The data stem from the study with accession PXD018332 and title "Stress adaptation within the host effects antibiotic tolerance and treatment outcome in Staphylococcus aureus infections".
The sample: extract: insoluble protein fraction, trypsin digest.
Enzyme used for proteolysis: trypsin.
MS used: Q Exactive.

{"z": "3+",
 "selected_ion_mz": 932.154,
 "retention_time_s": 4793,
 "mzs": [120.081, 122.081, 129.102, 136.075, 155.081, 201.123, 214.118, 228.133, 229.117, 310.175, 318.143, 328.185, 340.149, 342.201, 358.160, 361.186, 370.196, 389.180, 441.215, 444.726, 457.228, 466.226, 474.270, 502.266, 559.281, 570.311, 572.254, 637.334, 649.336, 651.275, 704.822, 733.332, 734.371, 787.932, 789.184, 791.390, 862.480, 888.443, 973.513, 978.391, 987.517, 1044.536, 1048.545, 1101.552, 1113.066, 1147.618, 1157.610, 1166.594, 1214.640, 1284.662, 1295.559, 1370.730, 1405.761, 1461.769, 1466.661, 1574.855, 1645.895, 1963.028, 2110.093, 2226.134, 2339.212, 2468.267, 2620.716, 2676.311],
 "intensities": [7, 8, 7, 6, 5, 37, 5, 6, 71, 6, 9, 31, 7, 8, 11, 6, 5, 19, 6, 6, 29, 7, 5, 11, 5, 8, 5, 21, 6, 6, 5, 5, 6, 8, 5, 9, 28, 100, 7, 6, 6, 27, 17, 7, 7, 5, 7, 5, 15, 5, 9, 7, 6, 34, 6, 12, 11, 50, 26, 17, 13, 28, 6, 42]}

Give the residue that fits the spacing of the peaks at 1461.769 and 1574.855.
The peaks are 113.086 apart, matching leucine or isoleucine (L/I) with residue mass 113.084.

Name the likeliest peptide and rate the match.
DLVELDFPGYAIGGLSVGEPKPVMYK
Estimated probability: 99%
Next best: none

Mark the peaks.
120.081 imm F, 129.102 y1-H2O, 136.075 imm Y, 155.081 int(PG), 201.123 a2, 228.133 int(IGG), 229.117 b2, 310.175 y2, 318.143 int(PGY), 328.185 b3, 340.149 int(ELD-H2O), 342.201 int(LVE), 358.160 int(ELD), 389.180 int(PGYA), 441.215 y3, 457.228 b4, 502.266 int(PGYAI), 570.311 b5, 637.334 y5, 787.932 y15 2+, 862.480 y7, 973.513 y8-H2O, 1048.545 y9, 1113.066 y21 2+, 1147.618 y10, 1461.769 y14, 1574.855 y15, 1645.895 y16, 1963.028 y19, 2110.093 y20

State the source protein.
Queuine tRNA-ribosyltransferase (tgt, P66904), residues 205 to 230.

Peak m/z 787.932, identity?
What appears at m/z 787.932 is y15 2+, namely the last 15 residues (IGGLSVGEPKPVMYK), charge 2+.

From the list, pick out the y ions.
y2, y3, y5, y7, y9, y10, y14, y15, y16, y19, y20 and y21.